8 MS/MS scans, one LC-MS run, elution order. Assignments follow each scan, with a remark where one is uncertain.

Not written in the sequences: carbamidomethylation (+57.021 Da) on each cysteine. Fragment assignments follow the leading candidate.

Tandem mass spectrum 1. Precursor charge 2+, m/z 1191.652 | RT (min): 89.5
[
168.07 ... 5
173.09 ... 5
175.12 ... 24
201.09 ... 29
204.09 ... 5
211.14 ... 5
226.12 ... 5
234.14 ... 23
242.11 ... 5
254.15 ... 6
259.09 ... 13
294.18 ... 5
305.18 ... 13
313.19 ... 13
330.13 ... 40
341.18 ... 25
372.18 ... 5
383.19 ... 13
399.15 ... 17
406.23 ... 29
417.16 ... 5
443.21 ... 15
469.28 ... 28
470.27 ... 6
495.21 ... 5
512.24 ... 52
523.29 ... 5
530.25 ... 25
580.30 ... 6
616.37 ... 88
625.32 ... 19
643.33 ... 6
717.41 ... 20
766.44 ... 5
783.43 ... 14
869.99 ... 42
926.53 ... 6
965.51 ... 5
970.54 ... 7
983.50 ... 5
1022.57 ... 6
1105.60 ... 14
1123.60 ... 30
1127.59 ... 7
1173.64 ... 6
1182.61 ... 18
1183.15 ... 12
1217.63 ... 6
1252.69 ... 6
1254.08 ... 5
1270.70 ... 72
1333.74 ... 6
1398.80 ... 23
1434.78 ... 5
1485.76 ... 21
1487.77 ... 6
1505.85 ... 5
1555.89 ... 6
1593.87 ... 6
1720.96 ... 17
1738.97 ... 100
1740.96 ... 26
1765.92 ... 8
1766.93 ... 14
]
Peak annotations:
173.09  a2
201.09  b2
211.14  internal LP
234.14  y2
242.11  internal PSG
259.09  internal EE
305.18  y3
313.19  internal KPS
330.13  b3
341.18  internal PSGV
372.18  internal EEL
406.23  y4
443.21  b4
469.28  internal PSGVK
512.24  b5-H2O
530.25  b5
616.37  y6
625.32  b6-H2O
643.33  b6
717.41  y7
869.99  y17(2+)
926.53  y18(2+)
965.51  b10-H2O
983.50  b10
1173.64  y11
1252.69  y12-H2O
1270.70  y12
1398.80  y13
1720.96  y17-H2O
1738.97  y17
1765.92  b17
1766.93  b17 M+1
Peptide call: AEELSLPSGVKPSIQQTPLTASK picked at isotope +1
Reliability: 99%
Intensity explained: 71%
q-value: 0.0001
Source protein: Specifically androgen-regulated gene protein (Sarg, Q8BI29)
Protein positions: 280-302
Precursor neutral mass: 2381.289 Da (M+1 peak)
Order not fixed by the main ion series: A1-E2, P7-V10, S13-Q16, P18-L19, S22-K23

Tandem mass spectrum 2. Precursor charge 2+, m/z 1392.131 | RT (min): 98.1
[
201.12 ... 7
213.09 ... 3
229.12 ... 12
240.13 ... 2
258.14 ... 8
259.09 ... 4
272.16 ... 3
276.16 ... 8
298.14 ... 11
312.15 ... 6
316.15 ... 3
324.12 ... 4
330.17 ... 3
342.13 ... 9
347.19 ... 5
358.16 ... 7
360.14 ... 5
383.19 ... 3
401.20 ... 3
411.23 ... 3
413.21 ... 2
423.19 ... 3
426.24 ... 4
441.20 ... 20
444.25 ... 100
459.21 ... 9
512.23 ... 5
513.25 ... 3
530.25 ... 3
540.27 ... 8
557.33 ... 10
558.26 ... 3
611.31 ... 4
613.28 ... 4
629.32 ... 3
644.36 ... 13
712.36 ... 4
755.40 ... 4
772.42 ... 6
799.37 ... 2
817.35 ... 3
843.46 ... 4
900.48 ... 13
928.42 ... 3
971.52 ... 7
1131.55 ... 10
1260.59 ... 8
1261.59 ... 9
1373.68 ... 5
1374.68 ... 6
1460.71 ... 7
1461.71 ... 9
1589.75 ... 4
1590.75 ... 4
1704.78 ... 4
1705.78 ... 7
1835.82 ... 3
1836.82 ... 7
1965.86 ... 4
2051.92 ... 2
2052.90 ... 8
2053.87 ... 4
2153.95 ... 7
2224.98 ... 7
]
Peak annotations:
201.12  a2
229.12  b2
258.14  y2-H2O
259.09  internal EE
272.16  internal TVA
276.16  y2
298.14  internal PAE
330.17  a3
342.13  internal EET-H2O
347.19  y3
358.16  b3
360.14  internal EET
401.20  internal ETVA
411.23  internal LPAE
426.24  y4-H2O
441.20  b4-H2O
444.25  y4
459.21  b4
540.27  b5-H2O
557.33  y5
611.31  b6-H2O
629.32  b6
644.36  y6
712.36  b7-H2O
755.40  y7-NH3
772.42  y7
843.46  y8
900.48  y9
928.42  b9-H2O
971.52  y10
1131.55  y11
1260.59  y12
1261.59  y12 M+1
1373.68  y13
1374.68  y13 M+1
1460.71  y14
1461.71  y14 M+1
1589.75  y15
1590.75  y15 M+1
1704.78  y16
1705.78  y16 M+1
1835.82  y17
1836.82  y17 M+1
Peptide call: VEETVATSEMDESLECAGAQSLPAEK picked at isotope +2
Reliability: 99%
Intensity explained: 82%
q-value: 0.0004
Source protein: A-kinase anchor protein 12 (Akap12, Q9WTQ5)
Protein positions: 1388-1413
Precursor neutral mass: 2782.247 Da (M+2 peak)
Order not fixed by the main ion series: V1-E2, V5-A6, T7-E9, E25-K26

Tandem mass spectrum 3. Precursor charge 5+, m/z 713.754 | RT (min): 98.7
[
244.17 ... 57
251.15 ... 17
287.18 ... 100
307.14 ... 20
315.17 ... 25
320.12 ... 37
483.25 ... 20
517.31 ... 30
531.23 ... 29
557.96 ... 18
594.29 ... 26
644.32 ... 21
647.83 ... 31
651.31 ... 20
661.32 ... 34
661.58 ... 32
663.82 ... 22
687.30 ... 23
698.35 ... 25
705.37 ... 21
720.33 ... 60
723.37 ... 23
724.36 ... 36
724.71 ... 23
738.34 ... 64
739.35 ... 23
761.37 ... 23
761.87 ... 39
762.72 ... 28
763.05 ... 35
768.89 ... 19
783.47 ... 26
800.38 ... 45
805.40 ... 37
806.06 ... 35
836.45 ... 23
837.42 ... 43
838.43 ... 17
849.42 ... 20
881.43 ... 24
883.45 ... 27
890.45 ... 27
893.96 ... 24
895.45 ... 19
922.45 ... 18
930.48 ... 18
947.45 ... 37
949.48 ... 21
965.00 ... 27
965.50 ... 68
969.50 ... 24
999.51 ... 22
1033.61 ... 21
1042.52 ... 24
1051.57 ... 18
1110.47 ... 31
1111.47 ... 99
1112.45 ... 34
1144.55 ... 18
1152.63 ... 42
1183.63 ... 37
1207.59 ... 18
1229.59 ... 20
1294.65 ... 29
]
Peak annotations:
594.29  internal PPAQAE
647.83  y10(2+)
687.30  y5
705.37  y18(3+)
724.36  y19(3+)
762.72  y20(3+)
768.89  y12(2+)
800.38  y6
805.40  y22(3+)
837.42  y13(2+)
881.43  y24(3+)
893.96  y14(2+)
922.45  b10
947.45  y7
965.00  y16(2+)
965.50  y16(2+) M+1
1207.59  b13
1294.65  y10
Peptide call: ALPPAQAEGSPMGADGGQAALHLEPLHFLQCHSR picked at isotope +1
Reliability: 90%
Intensity explained: 28%
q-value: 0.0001
Source protein: Leucine-rich repeat and WD repeat-containing protein 1 (LRWD1, Q8BUI3)
Protein positions: 250-283
Precursor neutral mass: 3563.734 Da (M+1 peak)
Order not fixed by the main ion series: A1-S10, P11-M12, G17-Q18, L23-E24, P25-H27, Q30-R34

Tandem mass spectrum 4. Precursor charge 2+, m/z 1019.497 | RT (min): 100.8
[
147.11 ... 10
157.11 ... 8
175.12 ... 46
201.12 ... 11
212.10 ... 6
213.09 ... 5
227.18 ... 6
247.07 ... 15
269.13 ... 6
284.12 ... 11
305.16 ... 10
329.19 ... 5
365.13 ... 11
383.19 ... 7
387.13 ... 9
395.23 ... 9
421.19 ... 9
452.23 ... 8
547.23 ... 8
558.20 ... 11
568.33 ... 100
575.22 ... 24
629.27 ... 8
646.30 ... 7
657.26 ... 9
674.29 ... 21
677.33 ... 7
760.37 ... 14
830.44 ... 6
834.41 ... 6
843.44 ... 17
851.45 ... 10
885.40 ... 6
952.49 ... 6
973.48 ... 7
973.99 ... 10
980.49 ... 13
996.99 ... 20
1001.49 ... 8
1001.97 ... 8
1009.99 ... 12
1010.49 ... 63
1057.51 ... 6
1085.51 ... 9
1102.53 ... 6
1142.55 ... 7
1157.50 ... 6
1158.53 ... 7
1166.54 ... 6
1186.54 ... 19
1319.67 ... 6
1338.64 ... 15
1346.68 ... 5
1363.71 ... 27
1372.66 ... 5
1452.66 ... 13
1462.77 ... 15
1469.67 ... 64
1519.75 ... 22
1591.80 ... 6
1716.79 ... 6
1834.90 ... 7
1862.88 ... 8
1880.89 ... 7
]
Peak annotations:
157.11  y1-H2O
175.12  y1
201.12  internal SL
212.10  internal PN
269.13  b2-NH3
284.12  internal PAD
305.16  y2-NH3
383.19  internal PADV
452.23  y3-NH3
547.23  a4
558.20  b4-NH3
568.33  y4
575.22  b4
646.30  a5
657.26  b5-NH3
674.29  b5
677.33  internal PADVFF
834.41  y7-NH3
851.45  y7
885.40  b7
952.49  y8
1009.99  precursor-H2O(2+)
1010.49  precursor-NH3(2+)
1057.51  a9
1085.51  b9
1186.54  b10
1346.68  y12-NH3
1363.71  y12
1452.66  b13-NH3
1462.77  y13
1469.67  b13
1591.80  y14
1862.88  b16
1880.89  y16
Peptide call: RECEVPNSLTPADVFFR picked at isotope +1
Reliability: 99%
Intensity explained: 67%
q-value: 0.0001
Source protein: Nuclear pore complex protein Nup133 (Nup133, Q8R0G9)
Protein positions: 674-690
Precursor neutral mass: 2036.979 Da (M+1 peak)
Order not fixed by the main ion series: E2-C3, P6-N7, S8-L9, P11-D13, V14-F16

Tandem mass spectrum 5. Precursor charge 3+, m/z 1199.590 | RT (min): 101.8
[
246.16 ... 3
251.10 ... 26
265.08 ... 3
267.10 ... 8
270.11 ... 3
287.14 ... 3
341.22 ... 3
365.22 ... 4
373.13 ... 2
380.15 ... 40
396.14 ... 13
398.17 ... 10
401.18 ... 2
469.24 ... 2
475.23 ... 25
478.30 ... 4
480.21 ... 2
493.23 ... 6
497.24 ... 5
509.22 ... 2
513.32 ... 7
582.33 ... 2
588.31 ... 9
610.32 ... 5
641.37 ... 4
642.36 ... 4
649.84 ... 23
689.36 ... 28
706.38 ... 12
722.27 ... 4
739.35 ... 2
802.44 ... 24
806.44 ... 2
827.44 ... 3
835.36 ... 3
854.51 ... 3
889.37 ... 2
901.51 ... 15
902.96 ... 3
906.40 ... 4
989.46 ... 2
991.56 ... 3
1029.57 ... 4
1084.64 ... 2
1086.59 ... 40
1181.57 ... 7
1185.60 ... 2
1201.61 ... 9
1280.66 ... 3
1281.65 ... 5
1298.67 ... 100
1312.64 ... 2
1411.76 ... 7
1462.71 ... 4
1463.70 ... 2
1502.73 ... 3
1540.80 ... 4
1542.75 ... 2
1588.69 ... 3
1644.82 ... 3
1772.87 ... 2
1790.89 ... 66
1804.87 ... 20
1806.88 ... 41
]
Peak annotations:
513.32  y4
610.32  y10(2+)
642.36  y5
854.51  y7
991.56  y8
1181.57  y23-H2O(2+)
1644.82  b14
1772.87  b16
1806.88  y17-NH3
Peptide call: TTTWTRPIMQLAEDGASGSATNSNNHLVEPQIR picked at isotope +1
Reliability: 35%
Runners-up: TTTWTRPIMQLAEDGASGSATNSNN[+0.9840]HLVEPQIR 10%; TTTWTRPIMQLAEDGASGSATNSN[+0.9840]NHLVEPQIR 5%; TTTWTRPIMQLAEDGASGSATN[+0.9840]SNNHLVEPQIR 5%
Precursor neutral mass: 3595.748 Da (M+1 peak)

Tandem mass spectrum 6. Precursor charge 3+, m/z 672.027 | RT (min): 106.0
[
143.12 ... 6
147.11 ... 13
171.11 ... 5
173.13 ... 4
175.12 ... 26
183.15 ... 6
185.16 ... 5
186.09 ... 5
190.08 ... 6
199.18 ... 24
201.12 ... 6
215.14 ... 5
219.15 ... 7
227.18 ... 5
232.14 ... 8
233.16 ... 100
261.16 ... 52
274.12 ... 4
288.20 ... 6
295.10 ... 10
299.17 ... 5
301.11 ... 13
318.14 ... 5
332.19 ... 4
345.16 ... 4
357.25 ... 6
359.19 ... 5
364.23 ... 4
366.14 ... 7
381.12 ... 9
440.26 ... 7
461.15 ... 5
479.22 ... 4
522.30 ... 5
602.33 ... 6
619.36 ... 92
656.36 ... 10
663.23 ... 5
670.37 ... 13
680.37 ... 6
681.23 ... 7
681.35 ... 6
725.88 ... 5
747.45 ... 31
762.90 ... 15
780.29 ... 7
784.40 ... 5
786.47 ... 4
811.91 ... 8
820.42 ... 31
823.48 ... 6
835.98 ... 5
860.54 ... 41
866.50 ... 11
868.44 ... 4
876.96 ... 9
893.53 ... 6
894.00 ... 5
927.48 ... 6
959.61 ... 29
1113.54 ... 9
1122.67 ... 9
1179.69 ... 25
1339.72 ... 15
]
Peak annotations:
175.12  y1
186.09  internal GQ
199.18  internal LI-CO
227.18  internal LI
233.16  a2
261.16  b2
288.20  y2
301.11  internal N[+0.9840]GQ
381.12  internal CGY
461.15  internal N[+0.9840]GQC
522.30  y4
602.33  y5-NH3
619.36  y5
670.37  y11(2+)
725.88  y12-NH3(2+)
747.45  y6
762.90  y13(2+)
811.91  y14-NH3(2+)
820.42  y14(2+)
860.54  y7
868.44  y15-NH3(2+)
876.96  y15(2+)
959.61  y8
1122.67  y9
1179.69  y10
1339.72  y11
Peptide call: FLIN[+0.9840]GQCGYVLKPAYLR picked at isotope +1
Reliability: 90%
Intensity explained: 71%
Source protein: 1-phosphatidylinositol 4,5-bisphosphate phosphodiesterase delta-3 (Plcd3, Q8K2J0)
Protein positions: 624-640
Precursor neutral mass: 2013.059 Da (M+1 peak)
Order not fixed by the main ion series: F1-L2, G5-Q6, A14-Y15

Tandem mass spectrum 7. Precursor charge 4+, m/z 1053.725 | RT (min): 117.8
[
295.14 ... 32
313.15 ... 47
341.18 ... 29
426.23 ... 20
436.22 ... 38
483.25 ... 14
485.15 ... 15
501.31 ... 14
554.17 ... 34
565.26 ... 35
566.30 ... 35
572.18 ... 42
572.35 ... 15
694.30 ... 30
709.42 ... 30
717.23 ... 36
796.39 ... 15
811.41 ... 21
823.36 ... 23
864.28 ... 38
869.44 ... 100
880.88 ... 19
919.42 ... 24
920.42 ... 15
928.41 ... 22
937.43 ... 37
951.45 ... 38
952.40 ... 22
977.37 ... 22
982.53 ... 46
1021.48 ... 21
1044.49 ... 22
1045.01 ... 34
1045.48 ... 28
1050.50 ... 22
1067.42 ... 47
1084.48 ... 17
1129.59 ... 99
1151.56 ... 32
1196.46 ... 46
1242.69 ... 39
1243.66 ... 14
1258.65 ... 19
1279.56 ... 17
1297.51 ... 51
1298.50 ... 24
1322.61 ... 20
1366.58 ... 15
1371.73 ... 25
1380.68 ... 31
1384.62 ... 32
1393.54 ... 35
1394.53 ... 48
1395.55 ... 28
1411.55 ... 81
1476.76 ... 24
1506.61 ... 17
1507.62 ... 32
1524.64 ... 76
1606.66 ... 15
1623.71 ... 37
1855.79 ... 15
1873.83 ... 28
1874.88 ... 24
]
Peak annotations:
295.14  internal PSQ-H2O
313.15  internal PSQ
341.18  b4-H2O
426.23  internal LPSQ
436.22  y4
483.25  internal PSQLG
565.26  y5
694.30  y6
823.36  y7
880.88  b18(2+)
928.41  y16(2+)
937.43  b19(2+)
952.40  y8
1067.42  y9
1084.48  b22-H2O(2+)
1196.46  y10
1297.51  y11
1393.54  y12-H2O
1394.53  y12-NH3
1411.55  y12
1506.61  y13-H2O
1507.62  y13-NH3
1524.64  y13
1606.66  y14-NH3
1623.71  y14
1855.79  y16
1873.83  b19
Peptide call: VASTMSGGANTMIEHGDTLPSQLGTMVINTEDEEEEGTMK picked at isotope +1
Reliability: 85%
Intensity explained: 45%
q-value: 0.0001
Source protein: Serine/threonine-protein kinase 4 (Stk4, Q9JI11)
Protein positions: 343-382
Precursor neutral mass: 4210.871 Da (M+1 peak)
Order not fixed by the main ion series: V1-T18, P20-G24, T25-M26, G37-K40

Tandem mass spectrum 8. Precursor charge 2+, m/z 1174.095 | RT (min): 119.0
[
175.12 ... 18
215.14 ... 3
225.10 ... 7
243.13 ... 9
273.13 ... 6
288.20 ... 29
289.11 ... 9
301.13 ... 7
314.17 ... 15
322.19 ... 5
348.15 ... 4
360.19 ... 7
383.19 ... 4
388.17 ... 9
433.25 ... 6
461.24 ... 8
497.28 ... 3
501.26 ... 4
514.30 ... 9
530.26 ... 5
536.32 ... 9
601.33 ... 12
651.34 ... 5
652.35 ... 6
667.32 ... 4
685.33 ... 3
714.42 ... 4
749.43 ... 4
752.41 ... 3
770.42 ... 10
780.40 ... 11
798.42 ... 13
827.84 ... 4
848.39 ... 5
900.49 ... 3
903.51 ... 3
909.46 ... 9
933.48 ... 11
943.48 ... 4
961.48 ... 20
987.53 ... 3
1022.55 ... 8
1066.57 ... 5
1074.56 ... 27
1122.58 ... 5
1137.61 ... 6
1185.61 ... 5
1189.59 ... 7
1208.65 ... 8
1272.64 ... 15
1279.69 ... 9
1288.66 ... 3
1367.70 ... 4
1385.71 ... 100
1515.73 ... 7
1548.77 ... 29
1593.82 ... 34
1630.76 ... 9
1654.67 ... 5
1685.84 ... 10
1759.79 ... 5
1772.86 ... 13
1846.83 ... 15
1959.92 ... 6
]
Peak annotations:
175.12  y1
215.14  a2
225.10  internal SH
243.13  b2
273.13  internal HY-CO
288.20  y2
301.13  internal HY
314.17  b3
360.19  internal YPV
433.25  a4
461.24  b4
497.28  y4-NH3
514.30  y4
601.33  y5
714.42  y6
770.42  a7
780.40  b7-H2O
798.42  b7
900.49  y7
933.48  a8
943.48  y16(2+)
961.48  b8
987.53  y8
1074.56  y9
1189.59  y10
1288.66  y11
1367.70  y12-H2O
1385.71  y12
1548.77  y13
1685.84  y14
1772.86  y15
Peptide call: IEAFLSHYPVDSSWISPELR picked at isotope +1
Reliability: 99%
Intensity explained: 63%
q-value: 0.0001
Precursor neutral mass: 2346.175 Da (M+1 peak)
Order not fixed by the main ion series: I1-E2, P17-E18

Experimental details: Organism: Mus musculus. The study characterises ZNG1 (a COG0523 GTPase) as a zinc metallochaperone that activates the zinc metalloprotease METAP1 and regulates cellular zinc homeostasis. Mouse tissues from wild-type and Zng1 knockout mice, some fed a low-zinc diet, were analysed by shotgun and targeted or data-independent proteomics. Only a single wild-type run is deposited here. Recorded for this sample: genotype: wild type. Digestion was done with trypsin. Fragmentation used: HCD.